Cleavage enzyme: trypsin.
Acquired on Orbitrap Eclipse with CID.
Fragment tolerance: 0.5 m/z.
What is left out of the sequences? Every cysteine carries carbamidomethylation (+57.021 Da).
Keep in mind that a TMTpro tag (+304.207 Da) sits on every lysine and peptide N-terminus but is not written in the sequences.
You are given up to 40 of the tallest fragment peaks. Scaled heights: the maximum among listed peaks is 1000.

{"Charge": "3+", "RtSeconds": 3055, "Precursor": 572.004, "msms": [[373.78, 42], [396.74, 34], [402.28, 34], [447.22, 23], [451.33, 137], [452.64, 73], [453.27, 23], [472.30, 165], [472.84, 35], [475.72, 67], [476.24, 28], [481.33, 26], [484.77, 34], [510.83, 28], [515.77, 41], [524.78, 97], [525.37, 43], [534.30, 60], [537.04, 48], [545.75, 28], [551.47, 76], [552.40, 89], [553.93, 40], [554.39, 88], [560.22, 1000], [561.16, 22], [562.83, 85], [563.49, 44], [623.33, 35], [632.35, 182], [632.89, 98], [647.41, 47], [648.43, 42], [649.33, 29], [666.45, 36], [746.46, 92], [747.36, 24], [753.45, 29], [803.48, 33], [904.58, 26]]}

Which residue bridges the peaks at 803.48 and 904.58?
That is a gap of 101.10, so it matches threonine (T) (residue mass 101.05).

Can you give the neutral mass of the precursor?
Neutral mass: 1712.990 Da; formula: (m/z − 1.00728) × 3.

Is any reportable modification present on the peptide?
No reportable modification.

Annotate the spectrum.
m/z 451.33: y1 +K
m/z 552.40: y2 +T
m/z 666.45: y3 +N
m/z 753.45: y4 +S
m/z 484.77: y7^2 +GTG
m/z 647.41: b4
m/z 746.46: b5 +V
m/z 803.48: b6 +G
m/z 402.28: b6^2
m/z 904.58: b7 +T
m/z 481.33: b8^2 +G
m/z 524.78: b9^2 +S
m/z 632.35: b11^2 +NT
m/z 472.30: b8-H2O^2
m/z 747.36: b5 M+1

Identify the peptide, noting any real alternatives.
1. AVTAVGTGSNTK [0.99]

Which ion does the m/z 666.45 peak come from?
That peak, m/z 666.45, is y3: the last 3 residues (NTK), charge 1+.

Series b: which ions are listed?
b4, b5, b6, b7, b8, b9 and b11.

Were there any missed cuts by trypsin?
None were missed.

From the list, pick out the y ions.
y1, y2, y3, y4 and y7.